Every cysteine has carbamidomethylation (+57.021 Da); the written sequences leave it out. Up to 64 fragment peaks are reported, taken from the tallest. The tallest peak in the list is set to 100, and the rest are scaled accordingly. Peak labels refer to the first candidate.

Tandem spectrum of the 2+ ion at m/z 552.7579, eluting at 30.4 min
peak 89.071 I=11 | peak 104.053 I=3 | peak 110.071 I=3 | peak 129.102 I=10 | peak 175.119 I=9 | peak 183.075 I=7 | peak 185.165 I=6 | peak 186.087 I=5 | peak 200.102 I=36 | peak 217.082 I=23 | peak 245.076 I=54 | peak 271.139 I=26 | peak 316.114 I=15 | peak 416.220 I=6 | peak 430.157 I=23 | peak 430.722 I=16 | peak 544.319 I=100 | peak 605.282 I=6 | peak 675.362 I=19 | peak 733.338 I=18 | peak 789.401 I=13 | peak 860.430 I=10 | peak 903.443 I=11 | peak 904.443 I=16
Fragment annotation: 104.053 -> M immonium | 129.102 -> y1-H2O | 186.087 -> int AN | 217.082 -> a2 | 245.076 -> b2 | 316.114 -> b3 | 430.157 -> b4 | 430.722 -> y8^2 | 544.319 -> y5 | 675.362 -> y6 | 789.401 -> y7 | 860.430 -> y8
Candidate: DEANMPGSRK 90%
Calculated monoisotopic mass: 1103.5030 Da
Matched intensity: 65%
Backbone bonds with an ion: 4 of 9
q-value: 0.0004
Taxon: Pseudomonas putida
Residues whose order the peaks leave open: D1-E2, P6-K10

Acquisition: Sample origin: Pseudomonas putida KT2440. Conditions of this sample: strain: PaW85 (KT2440 isogenic); material: whole cells; genotype: truA deletion; medium: M9 glucose + casamino acids; time: mid-log phase. The protein sample was treated with trypsin for digestion. Instrument of acquisition: LTQ Orbitrap XL.